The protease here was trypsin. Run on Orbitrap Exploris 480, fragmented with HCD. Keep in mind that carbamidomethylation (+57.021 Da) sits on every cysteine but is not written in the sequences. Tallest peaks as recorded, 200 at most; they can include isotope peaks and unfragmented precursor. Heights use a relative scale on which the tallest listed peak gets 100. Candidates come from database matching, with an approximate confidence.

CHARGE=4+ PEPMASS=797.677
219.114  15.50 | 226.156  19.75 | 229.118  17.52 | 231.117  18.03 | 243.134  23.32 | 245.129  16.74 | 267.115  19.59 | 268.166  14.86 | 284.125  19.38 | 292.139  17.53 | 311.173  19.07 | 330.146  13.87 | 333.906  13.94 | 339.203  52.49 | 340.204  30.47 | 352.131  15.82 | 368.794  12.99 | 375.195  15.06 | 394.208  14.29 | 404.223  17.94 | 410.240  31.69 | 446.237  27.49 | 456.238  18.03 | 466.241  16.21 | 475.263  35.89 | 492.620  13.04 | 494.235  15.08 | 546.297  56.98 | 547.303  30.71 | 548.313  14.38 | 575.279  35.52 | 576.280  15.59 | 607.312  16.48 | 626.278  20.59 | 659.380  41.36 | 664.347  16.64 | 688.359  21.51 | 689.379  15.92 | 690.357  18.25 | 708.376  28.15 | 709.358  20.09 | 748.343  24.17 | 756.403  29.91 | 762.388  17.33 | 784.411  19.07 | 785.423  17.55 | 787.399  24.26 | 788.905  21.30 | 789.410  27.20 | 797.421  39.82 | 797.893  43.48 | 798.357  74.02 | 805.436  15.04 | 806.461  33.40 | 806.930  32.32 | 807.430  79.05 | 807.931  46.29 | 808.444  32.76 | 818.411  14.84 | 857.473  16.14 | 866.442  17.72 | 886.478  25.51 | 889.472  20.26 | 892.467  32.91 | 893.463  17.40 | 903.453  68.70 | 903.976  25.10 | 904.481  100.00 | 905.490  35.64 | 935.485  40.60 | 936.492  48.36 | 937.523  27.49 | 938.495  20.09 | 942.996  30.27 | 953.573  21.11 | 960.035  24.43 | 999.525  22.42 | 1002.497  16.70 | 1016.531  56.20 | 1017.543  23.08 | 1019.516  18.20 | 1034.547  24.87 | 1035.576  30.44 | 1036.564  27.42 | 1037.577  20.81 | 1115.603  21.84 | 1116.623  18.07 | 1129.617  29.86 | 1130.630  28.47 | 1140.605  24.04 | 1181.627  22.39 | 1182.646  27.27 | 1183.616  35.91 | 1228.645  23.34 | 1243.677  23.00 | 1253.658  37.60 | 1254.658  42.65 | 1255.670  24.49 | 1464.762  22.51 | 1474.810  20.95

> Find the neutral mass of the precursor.
3186.679 Da. Working: subtract the proton mass 1.00728 from the m/z, then multiply by 4.

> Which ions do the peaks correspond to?
y3 +AER = 375.195 | y4 +A = 446.237 | y5 +E = 575.279 | y6 +L = 688.359 | y7 +T = 789.410 | y8 +N = 903.453 | y9 +I = 1016.531 | y10 +L = 1129.617 | y13 +TML = 1474.810 | b2 +EV = 229.118 | b5 +AGH = 494.235 | b6 +I = 607.312 | b7 +T = 708.376 | b8 +P = 805.436 | b9 +V = 904.481 | b12 +PGG = 1115.603 | y9-NH3 = 999.525 | y23-NH3++ = 1183.616 | b7-H2O = 690.357 | b8-H2O = 787.399 | b8-H2O++ = 394.208 | b9-H2O = 886.478 | b14-H2O = 1253.658 | a5 = 466.241 | VPGG internal = 311.173 | PMT internal = 330.146 | y5 M+1 = 576.280 | b9 M+1 = 905.490 | b14-H2O M+1 = 1254.658 | b14-H2O M+2 = 1255.670

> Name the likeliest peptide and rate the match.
{"EVAGHITPVPGGVGPMTITMLLINTLEAAER": "99%"}

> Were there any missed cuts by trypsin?
No.

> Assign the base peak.
The m/z 904.481 peak is b9, meaning the first 9 residues (EVAGHITPV), charge 1+.